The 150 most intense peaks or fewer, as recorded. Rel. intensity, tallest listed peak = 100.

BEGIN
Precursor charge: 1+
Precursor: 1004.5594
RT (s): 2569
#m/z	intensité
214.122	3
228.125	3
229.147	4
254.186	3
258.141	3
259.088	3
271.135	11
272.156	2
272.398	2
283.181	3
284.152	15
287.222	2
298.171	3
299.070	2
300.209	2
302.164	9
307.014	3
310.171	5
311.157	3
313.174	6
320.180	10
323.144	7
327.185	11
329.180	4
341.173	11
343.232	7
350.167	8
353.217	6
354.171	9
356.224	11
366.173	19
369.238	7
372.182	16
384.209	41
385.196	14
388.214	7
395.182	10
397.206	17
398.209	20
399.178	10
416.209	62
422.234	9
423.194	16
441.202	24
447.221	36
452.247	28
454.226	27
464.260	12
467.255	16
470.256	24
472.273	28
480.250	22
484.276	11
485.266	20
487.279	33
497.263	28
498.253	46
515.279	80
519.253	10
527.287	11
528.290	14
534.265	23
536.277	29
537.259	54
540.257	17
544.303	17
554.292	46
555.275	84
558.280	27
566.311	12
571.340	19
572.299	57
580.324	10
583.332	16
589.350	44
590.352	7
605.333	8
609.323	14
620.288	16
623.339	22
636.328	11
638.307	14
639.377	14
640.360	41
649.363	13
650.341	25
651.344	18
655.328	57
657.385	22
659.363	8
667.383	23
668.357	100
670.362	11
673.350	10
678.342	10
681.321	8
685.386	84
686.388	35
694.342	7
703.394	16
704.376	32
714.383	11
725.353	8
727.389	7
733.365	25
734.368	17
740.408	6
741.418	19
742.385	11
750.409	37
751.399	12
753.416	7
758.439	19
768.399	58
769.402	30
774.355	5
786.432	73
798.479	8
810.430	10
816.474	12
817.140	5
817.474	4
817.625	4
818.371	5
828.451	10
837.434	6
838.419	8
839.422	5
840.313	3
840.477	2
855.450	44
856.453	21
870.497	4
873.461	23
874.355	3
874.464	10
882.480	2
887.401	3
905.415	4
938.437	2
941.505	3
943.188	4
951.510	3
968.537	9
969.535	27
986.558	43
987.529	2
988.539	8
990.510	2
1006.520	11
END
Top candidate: STINVGLTSI
P(correct): 99%
Alternative assignments: none
Chemical formula: C43H77N11O16 | Monoisotopic mass: 1003.5550 Da | Mass error: -2.8 ppm | Cleavages seen: 8 of 9 | From protein: Acidic leucine-rich nuclear phosphoprotein 32 family member A (ANP32A, P39687) | Precursor neutral mass: 1003.552 Da
Labelled peaks: int. NVG 271.135 | int. GLT 272.156 | b3+ 302.164 | y3+ 320.180 | int. TIN 329.180 | a4+ 388.214 | b4+ 416.209 | y5-H2O+ 472.273 | a5+ 487.279 | b5-H2O+ 497.263 | b5-NH3+ 498.253 | b5+ 515.279 | a6+ 544.303 | b6-H2O+ 554.292 | b6-NH3+ 555.275 | y6-H2O+ 571.340 | b6+ 572.299 | y6+ 589.350 | y6+ M+1 590.352 | a7+ 657.385 | b7-H2O+ 667.383 | b7-NH3+ 668.357 | b7+ 685.386 | b7+ M+1 686.388 | y7+ 703.394 | a8+ 758.439 | b8+ 786.432 | y8-H2O+ 798.479 | y8+ 816.474 | y8+ M+1 817.474 | b9-H2O+ 855.450 | b9-H2O+ M+1 856.453 | b9+ 873.461 | b9+ M+1 874.464 | p-H2O+ 986.558 | p-NH3+ 987.529

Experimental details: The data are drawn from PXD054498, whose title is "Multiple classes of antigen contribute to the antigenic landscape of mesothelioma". Organism: Homo sapiens. Sample preparation did not include digestion with a protease. Acquired on Bruker Daltonics timsTOF series.